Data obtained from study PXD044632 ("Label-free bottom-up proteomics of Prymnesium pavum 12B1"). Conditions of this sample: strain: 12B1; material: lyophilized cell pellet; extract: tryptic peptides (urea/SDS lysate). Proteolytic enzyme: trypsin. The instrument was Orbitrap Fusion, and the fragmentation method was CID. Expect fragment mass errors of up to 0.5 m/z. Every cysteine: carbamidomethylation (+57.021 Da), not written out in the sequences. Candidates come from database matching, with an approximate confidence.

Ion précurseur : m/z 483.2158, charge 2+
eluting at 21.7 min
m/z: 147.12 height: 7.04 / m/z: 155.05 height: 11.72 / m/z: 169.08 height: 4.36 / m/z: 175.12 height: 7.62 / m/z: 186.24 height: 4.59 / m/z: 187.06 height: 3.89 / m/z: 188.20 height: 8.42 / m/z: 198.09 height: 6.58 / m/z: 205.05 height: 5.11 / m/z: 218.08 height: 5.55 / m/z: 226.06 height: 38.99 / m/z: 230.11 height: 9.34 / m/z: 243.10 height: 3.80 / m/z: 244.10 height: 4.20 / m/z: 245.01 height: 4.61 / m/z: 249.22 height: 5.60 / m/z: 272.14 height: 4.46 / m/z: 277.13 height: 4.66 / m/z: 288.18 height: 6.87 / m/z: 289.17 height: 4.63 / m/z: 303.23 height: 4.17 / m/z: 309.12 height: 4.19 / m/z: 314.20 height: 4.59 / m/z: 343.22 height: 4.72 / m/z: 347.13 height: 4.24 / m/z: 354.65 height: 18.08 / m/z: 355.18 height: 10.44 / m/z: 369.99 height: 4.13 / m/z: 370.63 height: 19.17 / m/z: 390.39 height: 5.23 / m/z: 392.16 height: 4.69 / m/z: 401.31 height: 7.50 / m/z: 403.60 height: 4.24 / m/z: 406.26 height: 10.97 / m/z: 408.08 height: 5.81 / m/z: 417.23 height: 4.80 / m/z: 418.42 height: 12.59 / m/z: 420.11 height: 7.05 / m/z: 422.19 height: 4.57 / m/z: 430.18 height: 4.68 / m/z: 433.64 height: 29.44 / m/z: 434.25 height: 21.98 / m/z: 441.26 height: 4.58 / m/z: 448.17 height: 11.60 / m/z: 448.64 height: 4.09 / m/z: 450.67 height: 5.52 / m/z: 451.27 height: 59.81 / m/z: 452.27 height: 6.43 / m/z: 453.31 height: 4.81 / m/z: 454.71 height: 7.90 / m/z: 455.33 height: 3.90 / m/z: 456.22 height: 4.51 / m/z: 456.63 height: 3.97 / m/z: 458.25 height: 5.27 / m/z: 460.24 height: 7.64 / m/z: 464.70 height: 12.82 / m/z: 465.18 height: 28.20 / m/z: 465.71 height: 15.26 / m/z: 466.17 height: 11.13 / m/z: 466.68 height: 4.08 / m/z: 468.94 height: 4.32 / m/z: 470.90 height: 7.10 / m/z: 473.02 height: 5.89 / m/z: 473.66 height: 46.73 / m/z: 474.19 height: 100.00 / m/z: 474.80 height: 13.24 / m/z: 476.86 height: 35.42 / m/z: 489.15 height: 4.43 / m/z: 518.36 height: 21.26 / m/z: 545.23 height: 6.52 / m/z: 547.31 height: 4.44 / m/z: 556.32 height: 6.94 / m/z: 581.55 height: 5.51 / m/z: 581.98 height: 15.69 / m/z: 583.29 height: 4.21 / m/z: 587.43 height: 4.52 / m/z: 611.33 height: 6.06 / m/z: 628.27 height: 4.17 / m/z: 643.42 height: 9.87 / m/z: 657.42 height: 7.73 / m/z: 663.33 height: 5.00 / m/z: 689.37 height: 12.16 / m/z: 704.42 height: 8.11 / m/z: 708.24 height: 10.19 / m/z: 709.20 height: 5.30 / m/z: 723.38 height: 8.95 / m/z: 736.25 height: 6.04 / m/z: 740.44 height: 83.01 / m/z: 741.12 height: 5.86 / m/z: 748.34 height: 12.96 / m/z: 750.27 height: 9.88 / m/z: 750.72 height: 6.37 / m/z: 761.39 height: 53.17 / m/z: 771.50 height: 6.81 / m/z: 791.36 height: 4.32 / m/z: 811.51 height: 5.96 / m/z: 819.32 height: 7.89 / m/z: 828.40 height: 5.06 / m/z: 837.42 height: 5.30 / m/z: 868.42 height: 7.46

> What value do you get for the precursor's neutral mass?
First m/z − 1.00728, then × 2: 964.417 Da.

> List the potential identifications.
GM(ox)GWYHAK [99%]

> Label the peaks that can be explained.
147.12 (y1) | 205.05 (b2) | 218.08 (y2) | 244.10 (b3-H2O) | 355.18 (y3) | 430.18 (b4-H2O) | 448.17 (b4) | 474.19 (precursor-H2O^2) | 518.36 (y4) | 611.33 (b5) | 704.42 (y5) | 748.34 (b6) | 761.39 (y6) | 819.32 (b7)